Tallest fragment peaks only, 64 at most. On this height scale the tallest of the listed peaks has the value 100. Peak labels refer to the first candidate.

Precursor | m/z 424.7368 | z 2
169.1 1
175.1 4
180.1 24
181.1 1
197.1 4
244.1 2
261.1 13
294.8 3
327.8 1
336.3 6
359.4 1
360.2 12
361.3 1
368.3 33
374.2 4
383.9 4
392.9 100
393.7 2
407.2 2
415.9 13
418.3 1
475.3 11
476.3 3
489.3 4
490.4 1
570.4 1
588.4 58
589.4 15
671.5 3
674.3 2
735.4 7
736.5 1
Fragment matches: {"y1": 175.1, "y3": 360.2, "y4": 475.3, "y5": 588.4, "y5 2+": 294.8, "y6": 735.4, "y6 2+": 368.3, "b2": 261.1, "b3": 374.2, "b4": 489.3, "b6": 674.3, "b2-NH3": 244.1, "parent-H2O 2+": 415.9, "y3 isotope": 361.3, "y4 isotope": 476.3, "b4 isotope": 490.4, "y5 isotope": 589.4, "y6 isotope": 736.5}
Peptide candidates:
1. IM(ox)LDGKR [99%]
Molecular formula: C35H65N11O11S; Matched intensity: 55%; Backbone bonds with an ion: 5 of 6; Species: Staphylococcus aureus; Precursor neutral mass: 847.459 Da

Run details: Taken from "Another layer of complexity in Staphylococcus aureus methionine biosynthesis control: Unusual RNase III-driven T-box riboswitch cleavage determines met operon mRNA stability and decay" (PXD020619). Source species: Staphylococcus aureus subsp. aureus str. Newman. Sample details: strain: Newman; material: cells; medium: chemically defined medium without methionine; treatment: methionine addition after methionine deprivation; dose: 10 mM methionine; time: 60 min after methionine addition; method: Orbitrap Elite, label-free. The proteins underwent trypsin digestion. MS/MS fragmentation: CID. Expect fragment mass errors of up to 0.5 m/z.